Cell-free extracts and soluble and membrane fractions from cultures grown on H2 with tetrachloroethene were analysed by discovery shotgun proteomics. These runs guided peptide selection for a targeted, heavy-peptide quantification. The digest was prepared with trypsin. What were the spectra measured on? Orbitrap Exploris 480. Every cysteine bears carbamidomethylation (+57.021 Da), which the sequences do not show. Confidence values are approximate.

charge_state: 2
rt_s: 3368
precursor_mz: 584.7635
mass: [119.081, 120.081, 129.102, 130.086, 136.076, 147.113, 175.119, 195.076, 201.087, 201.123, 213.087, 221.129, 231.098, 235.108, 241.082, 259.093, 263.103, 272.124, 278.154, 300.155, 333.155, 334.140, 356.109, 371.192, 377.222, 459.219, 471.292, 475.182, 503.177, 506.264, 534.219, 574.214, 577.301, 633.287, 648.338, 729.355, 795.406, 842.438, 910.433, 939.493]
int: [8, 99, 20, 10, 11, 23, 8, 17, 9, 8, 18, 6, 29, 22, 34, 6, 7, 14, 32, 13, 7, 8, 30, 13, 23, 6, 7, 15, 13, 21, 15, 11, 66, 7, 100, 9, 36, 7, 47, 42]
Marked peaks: y1 (147.113); y2 (278.154); y3 (377.222); y4 (506.264); y5 (577.301); y6 (648.338); y7 (795.406); y8 (910.433); b2 (259.093); y1-H2O (129.102); y1-NH3 (130.086); b2-H2O (241.082); b3-H2O (356.109); b4-H2O (503.177); b5-H2O (574.214); a2 (231.098); internal AE (201.087); internal DF-CO (235.108); internal DF (263.103); internal AAE (272.124); internal AEV (300.155); internal DFA (334.140); internal AAEV (371.192); F immonium (120.081)
Best match: EEDFAAEVMK, probability 0.99
Monoisotopic mass: 1167.5118 Da
Precursor error: +0.6 ppm
Bonds covered: 8 of 9
Measured neutral mass: 1167.512 Da